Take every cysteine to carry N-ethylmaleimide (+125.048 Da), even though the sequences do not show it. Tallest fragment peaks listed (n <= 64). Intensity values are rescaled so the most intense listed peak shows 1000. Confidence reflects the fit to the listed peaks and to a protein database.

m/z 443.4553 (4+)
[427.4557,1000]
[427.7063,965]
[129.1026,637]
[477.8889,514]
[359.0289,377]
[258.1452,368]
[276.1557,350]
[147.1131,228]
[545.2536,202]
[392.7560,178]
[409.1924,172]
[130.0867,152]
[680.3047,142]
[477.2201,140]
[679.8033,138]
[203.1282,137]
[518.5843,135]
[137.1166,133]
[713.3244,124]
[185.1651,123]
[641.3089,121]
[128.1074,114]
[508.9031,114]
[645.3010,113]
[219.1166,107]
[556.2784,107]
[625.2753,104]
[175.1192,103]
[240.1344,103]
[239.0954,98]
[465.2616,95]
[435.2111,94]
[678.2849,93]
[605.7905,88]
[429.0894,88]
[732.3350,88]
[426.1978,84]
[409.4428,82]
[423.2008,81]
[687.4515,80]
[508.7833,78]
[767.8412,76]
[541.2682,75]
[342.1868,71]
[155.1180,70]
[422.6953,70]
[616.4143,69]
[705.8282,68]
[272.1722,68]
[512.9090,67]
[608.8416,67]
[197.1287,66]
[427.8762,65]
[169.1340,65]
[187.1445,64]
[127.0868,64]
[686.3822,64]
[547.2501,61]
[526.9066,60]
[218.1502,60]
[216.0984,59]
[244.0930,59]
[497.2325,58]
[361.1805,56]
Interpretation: M[Oxidation]VNEAEKYRNEDEK
Confidence: 99%
Mods: oxidation on M1
From protein: Heat shock 70 kDa protein cognate 4 (Hsc70-4, P11147)
Precursor neutral mass: 1769.792 Da
Fragment matches:
147.1131: y1 +K
276.1557: y2 +E
477.2201: y7^2
541.2682: y8^2 +K
361.1805: y8^3
605.7905: y9^2 +E
641.3089: y10^2 +A
427.8762: y10^3
705.8282: y11^2 +E
508.9031: y12^3 +N
129.1026: y1-H2O
130.0867: y1-NH3
258.1452: y2-H2O
426.1978: b4-CH4SO
497.2325: b5-CH4SO
219.1166: a2
427.4557: p-CH4SO^4
427.7063: p-CH4SO^4 iso1

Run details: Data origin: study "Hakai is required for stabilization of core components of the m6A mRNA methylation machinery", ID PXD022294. Sample origin: Drosophila melanogaster. Recorded for this sample: strain: S2R+; material: cells; silac mix: Hakai knockdown (heavy) vs lacZ control knockdown (light), forward. Proteins were subjected to digestion with trypsin. The fragmentation method was HCD, and the measurements were made on Q Exactive Plus.